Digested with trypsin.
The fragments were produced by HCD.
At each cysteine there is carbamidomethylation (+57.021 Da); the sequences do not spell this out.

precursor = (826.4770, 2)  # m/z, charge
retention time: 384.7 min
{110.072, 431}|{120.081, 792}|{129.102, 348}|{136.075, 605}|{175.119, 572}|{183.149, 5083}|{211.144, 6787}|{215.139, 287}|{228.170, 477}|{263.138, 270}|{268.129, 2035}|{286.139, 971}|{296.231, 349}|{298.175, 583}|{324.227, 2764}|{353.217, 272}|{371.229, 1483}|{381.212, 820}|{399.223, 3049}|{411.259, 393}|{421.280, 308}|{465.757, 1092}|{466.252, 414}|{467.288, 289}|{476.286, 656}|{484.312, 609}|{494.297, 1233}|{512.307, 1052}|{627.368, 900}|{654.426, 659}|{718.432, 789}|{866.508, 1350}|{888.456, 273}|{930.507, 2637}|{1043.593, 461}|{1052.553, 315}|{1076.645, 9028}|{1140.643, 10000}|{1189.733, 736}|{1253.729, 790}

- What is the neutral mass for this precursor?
  That works out to 1650.939 Da: (m/z − 1.00728) × 2.

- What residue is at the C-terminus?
  Residue: arginine (R).

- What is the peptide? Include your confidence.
  TSPILPLPDVM[Oxidation]LLAR (99%)

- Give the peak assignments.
  y1+ (175.119); y6+ (718.432); y8+ (930.507); y8++ (465.757); y9+ (1043.593); y10+ (1140.643); y11+ (1253.729); y11++ (627.368); b3+ (286.139); b4+ (399.223); b5+ (512.307); y6-CH4SO+ (654.426); y8-CH4SO+ (866.508); y10-CH4SO+ (1076.645); y11-CH4SO+ (1189.733); b3-H2O+ (268.129); b4-H2O+ (381.212); b5-H2O+ (494.297); a4+ (371.229); a5+ (484.312); int PI-CO (183.149); int PI (211.144); int SPI (298.175); int PIL (324.227); int SPIL (411.259); int PILP (421.280)